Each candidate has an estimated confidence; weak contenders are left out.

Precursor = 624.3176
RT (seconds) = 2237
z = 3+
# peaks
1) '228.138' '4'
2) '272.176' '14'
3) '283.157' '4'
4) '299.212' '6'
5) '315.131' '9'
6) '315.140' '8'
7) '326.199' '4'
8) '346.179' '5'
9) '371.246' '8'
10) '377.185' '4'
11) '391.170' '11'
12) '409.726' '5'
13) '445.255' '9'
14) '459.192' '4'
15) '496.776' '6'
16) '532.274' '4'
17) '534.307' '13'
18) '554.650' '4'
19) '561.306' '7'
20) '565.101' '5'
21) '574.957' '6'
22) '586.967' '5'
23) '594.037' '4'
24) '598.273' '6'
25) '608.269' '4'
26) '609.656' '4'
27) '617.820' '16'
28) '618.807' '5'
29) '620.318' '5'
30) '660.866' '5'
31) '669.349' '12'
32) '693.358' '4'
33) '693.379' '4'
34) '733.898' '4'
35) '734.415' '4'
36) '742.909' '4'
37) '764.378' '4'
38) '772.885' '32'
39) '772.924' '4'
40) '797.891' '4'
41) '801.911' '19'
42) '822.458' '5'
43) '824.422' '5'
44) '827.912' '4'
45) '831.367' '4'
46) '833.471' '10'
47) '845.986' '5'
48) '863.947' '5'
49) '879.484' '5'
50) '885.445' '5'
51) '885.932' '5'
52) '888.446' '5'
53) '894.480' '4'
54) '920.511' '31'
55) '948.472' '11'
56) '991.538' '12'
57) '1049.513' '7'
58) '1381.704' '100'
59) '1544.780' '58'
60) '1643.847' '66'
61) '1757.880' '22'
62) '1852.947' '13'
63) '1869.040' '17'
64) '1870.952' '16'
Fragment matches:
m/z 228.14: b2
m/z 272.18: y2
m/z 299.21: a3
m/z 371.25: y3
m/z 377.19: int. NVY
m/z 534.31: y4
m/z 617.82: y11 2+
m/z 620.32: b5-NH3
m/z 669.35: b12 2+
m/z 764.38: y13-NH3 2+
m/z 772.89: y13 2+
m/z 833.47: y7
m/z 920.51: y8
m/z 991.54: y9
m/z 1381.70: y12
m/z 1544.78: y13
m/z 1643.85: y14
m/z 1757.88: y15
Interpretation: INVYFNEASGGK[Carbamidomethyl]YVPR
Reliability: 70%
Other contenders: another sequence or form - 30%

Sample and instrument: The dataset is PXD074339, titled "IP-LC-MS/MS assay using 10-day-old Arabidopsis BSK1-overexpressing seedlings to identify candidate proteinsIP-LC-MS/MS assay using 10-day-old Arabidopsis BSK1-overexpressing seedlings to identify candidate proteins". The specimen is from Arabidopsis thaliana. The sample: material: seedlings; time: 10 days; extract: anti-GFP immunoprecipitation. Peptides were generated by digestion with trypsin. How were the spectra acquired? On timsTOF Pro, using CID.